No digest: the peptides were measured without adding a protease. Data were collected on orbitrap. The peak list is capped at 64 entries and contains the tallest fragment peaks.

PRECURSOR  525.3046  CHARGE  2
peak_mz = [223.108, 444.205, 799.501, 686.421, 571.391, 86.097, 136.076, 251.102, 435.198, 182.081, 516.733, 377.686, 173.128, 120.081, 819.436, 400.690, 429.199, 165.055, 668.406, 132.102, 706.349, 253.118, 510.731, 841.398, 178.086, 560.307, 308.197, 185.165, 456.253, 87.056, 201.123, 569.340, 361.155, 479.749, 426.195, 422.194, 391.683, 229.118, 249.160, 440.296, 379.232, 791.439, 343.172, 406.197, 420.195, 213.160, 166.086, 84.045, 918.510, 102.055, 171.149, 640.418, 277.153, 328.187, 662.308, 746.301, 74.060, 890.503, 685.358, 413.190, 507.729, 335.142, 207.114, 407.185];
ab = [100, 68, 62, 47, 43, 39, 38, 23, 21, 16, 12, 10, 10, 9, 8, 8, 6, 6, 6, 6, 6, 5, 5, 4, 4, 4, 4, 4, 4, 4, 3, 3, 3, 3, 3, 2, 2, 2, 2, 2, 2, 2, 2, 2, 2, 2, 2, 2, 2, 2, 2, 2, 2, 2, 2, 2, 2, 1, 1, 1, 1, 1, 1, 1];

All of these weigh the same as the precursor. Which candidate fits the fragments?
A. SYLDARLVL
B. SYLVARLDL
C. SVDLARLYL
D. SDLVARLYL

A, peptide SYLDARLVL.

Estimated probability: 99%
Peak assignments:
m/z 86.097: Imm-L/I
m/z 132.102: y1
m/z 136.076: Imm-Y
m/z 201.123: internal LD-CO
m/z 213.160: y2-H2O
m/z 223.108: a2
m/z 229.118: internal LD
m/z 249.160: internal YL-CO
m/z 251.102: b2
m/z 277.153: internal YL
m/z 343.172: internal DAR
m/z 440.296: internal ARLV
m/z 456.253: internal LDAR
m/z 571.391: y5
m/z 668.406: y6-H2O
m/z 686.421: y6
m/z 706.349: b6
m/z 791.439: a7
m/z 799.501: y7
m/z 819.436: b7
m/z 890.503: a8
m/z 918.510: b8